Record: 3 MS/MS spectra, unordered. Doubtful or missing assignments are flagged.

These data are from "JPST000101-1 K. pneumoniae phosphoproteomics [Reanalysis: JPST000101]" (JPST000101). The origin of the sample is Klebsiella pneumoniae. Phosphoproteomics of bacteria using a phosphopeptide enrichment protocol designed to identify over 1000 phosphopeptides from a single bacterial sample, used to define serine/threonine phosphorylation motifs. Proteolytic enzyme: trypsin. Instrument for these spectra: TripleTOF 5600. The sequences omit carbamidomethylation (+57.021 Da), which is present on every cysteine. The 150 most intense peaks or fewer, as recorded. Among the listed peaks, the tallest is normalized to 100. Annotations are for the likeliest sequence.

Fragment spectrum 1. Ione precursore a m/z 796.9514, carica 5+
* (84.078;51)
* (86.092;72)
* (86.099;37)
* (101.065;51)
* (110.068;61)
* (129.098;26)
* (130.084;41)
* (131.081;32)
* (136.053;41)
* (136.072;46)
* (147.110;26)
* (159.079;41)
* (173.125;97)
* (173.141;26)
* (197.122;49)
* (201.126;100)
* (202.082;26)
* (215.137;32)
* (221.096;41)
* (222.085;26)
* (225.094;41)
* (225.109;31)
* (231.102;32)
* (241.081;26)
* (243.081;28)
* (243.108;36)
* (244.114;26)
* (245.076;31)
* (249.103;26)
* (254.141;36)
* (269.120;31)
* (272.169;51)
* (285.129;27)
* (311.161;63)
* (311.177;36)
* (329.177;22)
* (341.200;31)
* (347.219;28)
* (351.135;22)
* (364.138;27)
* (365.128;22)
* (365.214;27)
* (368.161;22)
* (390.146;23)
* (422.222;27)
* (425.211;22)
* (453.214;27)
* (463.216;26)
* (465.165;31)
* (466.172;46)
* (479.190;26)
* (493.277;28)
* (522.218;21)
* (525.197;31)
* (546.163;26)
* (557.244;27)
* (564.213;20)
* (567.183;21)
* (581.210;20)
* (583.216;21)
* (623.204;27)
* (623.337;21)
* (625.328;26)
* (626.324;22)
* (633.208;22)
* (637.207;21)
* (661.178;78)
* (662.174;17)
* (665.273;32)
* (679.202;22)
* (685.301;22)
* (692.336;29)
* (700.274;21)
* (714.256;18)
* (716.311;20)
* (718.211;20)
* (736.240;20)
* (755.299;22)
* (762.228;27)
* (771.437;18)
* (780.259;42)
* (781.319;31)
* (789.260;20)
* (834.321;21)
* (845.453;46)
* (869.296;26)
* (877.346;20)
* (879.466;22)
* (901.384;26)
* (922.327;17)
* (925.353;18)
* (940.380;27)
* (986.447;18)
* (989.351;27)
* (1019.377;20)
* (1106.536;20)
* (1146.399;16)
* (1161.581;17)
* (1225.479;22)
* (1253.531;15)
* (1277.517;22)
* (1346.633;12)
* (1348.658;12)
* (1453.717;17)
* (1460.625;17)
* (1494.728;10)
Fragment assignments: nothing assigned
Assignment: unassigned

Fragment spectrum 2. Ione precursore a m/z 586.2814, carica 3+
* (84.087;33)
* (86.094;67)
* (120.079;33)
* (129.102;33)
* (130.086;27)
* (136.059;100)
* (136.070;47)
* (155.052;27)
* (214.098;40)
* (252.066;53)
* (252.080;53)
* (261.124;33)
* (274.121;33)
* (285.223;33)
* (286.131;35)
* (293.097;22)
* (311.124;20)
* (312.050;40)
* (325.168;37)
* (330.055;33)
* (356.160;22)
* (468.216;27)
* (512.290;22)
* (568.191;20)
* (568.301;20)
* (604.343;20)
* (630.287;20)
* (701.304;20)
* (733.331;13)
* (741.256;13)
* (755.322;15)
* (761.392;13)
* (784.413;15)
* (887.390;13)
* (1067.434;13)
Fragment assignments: nothing assigned
Assignment: no confident match

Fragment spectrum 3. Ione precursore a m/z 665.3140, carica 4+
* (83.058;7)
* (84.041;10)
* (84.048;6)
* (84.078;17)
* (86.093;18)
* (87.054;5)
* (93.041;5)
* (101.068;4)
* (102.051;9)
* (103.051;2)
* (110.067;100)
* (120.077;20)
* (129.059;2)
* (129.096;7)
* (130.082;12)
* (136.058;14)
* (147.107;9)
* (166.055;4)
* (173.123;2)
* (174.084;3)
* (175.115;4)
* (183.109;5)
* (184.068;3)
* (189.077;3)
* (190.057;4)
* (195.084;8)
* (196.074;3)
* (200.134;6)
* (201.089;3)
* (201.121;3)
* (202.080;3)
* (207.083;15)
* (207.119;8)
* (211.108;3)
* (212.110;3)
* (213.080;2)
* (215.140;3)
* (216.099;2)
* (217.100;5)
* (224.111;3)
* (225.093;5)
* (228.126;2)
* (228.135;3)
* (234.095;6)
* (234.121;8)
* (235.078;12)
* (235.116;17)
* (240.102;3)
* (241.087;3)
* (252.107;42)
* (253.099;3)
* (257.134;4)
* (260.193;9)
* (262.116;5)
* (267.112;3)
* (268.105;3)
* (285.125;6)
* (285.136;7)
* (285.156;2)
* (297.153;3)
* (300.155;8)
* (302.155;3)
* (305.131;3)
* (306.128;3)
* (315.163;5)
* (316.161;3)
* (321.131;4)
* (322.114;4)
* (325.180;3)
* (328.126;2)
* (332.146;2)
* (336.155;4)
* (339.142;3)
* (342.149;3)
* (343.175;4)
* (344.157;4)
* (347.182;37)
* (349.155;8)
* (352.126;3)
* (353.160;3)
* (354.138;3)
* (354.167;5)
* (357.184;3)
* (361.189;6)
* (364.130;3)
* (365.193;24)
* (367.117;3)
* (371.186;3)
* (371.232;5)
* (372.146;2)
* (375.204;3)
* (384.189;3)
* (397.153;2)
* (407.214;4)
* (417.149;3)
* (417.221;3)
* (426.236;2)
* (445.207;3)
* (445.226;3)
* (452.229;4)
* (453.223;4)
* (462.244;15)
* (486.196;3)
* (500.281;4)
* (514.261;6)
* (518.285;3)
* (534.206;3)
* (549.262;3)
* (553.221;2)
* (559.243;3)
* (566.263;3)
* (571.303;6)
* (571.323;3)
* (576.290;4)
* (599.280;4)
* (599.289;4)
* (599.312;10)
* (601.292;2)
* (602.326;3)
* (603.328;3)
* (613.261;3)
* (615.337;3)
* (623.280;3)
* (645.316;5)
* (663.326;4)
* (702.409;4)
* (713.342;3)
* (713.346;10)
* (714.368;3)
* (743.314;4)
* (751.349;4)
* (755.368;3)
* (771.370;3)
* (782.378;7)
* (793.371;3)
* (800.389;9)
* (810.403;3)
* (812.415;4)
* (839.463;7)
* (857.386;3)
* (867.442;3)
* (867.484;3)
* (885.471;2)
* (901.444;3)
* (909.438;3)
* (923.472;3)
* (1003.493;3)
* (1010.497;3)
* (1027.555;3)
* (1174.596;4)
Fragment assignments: nothing assigned
Assignment: none found